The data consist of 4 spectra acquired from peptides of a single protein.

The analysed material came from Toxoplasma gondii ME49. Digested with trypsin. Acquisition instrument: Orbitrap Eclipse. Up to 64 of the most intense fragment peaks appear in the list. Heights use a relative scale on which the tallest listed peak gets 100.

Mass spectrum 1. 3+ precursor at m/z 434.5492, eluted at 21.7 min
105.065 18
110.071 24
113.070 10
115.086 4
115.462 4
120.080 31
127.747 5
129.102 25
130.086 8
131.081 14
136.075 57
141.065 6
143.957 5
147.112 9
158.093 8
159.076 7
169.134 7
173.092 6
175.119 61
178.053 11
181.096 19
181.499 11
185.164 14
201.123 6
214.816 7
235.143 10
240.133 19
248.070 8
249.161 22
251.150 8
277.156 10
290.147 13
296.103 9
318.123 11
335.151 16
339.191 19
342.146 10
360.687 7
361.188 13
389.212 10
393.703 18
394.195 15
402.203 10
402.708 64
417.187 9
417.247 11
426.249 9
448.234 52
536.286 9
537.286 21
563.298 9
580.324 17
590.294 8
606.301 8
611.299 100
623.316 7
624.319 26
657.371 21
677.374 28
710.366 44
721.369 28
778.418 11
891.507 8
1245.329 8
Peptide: SC[+57.0215]YLTPYNKR
Match probability: 99%
Peak identities:
* 136.075 = imm. Y
* 158.093 = y1-NH3
* 175.119 = y1
* 248.070 = b2
* 339.191 = y5++
* 563.298 = y4-NH3
* 580.324 = y4
* 677.374 = y5
* 778.418 = y6
* 891.507 = y7

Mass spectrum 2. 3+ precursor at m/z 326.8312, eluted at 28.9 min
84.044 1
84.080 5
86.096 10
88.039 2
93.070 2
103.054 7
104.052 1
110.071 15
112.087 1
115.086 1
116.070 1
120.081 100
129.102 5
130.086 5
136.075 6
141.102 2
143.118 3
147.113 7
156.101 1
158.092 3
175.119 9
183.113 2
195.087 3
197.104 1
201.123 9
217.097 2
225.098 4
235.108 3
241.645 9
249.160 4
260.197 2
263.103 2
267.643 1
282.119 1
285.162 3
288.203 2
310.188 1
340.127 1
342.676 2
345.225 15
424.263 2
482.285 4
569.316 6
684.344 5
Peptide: FFDSHGIR
Match probability: 99%
Peak identities:
* 86.096 = imm. L/I
* 88.039 = imm. D
* 110.071 = imm. H
* 112.087 = imm. R-NH3
* 120.081 = imm. F
* 158.092 = y1-NH3
* 175.119 = y1
* 195.087 = internal HG
* 197.104 = internal SH-CO
* 225.098 = internal SH
* 235.108 = internal FD-CO
* 241.645 = y4++
* 263.103 = internal FD
* 282.119 = internal SHG
* 285.162 = y5++
* 288.203 = y2
* 340.127 = internal DSH
* 342.676 = y6++
* 345.225 = y3
* 482.285 = y4
* 569.316 = y5
* 684.344 = y6

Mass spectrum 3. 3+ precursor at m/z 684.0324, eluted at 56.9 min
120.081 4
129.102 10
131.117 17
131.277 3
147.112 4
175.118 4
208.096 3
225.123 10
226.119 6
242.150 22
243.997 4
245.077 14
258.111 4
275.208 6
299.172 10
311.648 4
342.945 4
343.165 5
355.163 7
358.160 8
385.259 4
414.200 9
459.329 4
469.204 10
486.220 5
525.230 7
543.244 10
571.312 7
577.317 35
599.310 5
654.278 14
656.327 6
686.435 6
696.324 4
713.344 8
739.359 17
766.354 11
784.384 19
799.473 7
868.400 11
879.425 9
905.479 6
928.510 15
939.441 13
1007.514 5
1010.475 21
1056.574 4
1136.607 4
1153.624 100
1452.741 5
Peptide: LQEDINALPQENPEALKK
Match probability: 99%
Peak identities:
* 129.102 = y1-H2O
* 147.112 = y1
* 225.123 = b2-NH3
* 226.119 = internal PQ
* 242.150 = b2
* 245.077 = internal ED
* 258.111 = internal QE
* 275.208 = y2
* 299.172 = internal INA
* 355.163 = internal PQE
* 358.160 = internal EDI
* 414.200 = internal DINA
* 459.329 = y4
* 469.204 = internal PQEN
* 486.220 = b4
* 571.312 = a5
* 577.317 = y10++
* 599.310 = b5
* 696.324 = b6-NH3
* 713.344 = b6
* 784.384 = b7
* 799.473 = y7
* 928.510 = y8
* 1056.574 = y9
* 1136.607 = y10-NH3
* 1153.624 = y10

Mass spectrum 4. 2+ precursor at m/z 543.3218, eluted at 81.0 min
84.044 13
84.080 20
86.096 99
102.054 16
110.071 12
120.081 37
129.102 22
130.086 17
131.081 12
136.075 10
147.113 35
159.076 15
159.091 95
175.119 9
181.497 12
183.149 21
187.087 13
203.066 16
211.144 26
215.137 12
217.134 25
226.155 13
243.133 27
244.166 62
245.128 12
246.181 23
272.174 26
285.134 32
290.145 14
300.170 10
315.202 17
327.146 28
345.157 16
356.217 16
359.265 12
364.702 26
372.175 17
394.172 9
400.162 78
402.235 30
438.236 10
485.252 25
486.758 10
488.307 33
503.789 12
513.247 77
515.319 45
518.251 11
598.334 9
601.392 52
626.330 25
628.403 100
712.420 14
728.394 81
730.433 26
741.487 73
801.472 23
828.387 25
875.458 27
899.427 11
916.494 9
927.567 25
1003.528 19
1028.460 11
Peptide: GTWLLLSAPK
Match probability: 99%
Peak identities:
* 84.080 = imm. K-NH3
* 86.096 = imm. L/I
* 129.102 = y1-H2O
* 130.086 = y1-NH3
* 131.081 = a2
* 147.113 = y1
* 159.076 = b2
* 159.091 = imm. W
* 226.155 = y2-H2O
* 244.166 = y2
* 315.202 = y3
* 327.146 = b3-H2O
* 345.157 = b3
* 402.235 = y4
* 515.319 = y5
* 628.403 = y6
* 741.487 = y7
* 927.567 = y8

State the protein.
Erythrocyte membrane pfemp3, related protein (TGME49_268580, S8G906).

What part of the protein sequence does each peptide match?
FFDSHGIR (28-35), SCYLTPYNKR (110-119), GTWLLLSAPK (255-264), LQEDINALPQENPEALKK (381-398).

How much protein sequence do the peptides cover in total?
The coverage comes to 46 of 476 residues, or 10%.